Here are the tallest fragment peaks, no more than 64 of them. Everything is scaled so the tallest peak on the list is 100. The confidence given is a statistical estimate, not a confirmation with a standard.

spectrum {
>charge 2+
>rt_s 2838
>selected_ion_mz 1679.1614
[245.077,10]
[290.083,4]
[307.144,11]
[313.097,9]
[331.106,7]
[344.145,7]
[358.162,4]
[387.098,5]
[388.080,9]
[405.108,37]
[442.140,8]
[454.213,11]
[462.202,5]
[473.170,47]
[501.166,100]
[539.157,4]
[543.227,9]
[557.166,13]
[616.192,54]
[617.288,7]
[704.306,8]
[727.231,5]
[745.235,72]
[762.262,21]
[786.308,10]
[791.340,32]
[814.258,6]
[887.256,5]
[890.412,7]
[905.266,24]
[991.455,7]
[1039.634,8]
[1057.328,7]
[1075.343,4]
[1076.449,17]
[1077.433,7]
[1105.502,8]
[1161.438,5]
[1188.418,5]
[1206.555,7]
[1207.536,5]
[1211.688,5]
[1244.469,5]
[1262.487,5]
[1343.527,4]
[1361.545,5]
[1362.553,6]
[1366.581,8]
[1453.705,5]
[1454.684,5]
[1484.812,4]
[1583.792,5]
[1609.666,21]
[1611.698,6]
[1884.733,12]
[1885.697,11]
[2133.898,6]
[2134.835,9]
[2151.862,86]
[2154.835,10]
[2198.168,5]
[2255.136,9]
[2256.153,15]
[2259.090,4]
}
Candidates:
1. C(pyrocam)EDIDEC(cam)STIPGIC(cam)DGGEC(cam)TNTVSSYFC(cam)K (likely)
Measured neutral mass: 3356.308 Da
Annotation: 307.14 is y2 | 454.21 is y3 | 704.31 is y5 | 791.34 is y6 | 890.41 is y7 | 991.46 is y8 | 1105.50 is y9 | 1206.56 is y10 | 1366.58 is y11 | 1609.67 is y14 | 1884.73 is y16 | 2151.86 is y19 | 1076.45 is y19++ | 388.08 is b3 | 501.17 is b4 | 616.19 is b5 | 745.24 is b6 | 905.27 is b7 | 2134.84 is y19-NH3 | 1362.55 is y24-H2O++ | 727.23 is b6-H2O | 887.26 is b7-H2O | 1075.34 is b9-H2O | 1188.42 is b10-H2O | 473.17 is a4 | 245.08 is int ED | 290.08 is int EC(cam) | 344.15 is int DID | 358.16 is int EDI | 387.10 is int DEC(cam)-H2O | 405.11 is int DEC(cam) | 462.20 is int C(cam)STI | 543.23 is int PGIC(cam)D

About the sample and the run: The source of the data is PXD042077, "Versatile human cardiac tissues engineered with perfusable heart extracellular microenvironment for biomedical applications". In terms of species, the sample is from Sus scrofa domesticus. Protein digestion was performed with trypsin. How were the spectra acquired? On Q Exactive HF, using HCD.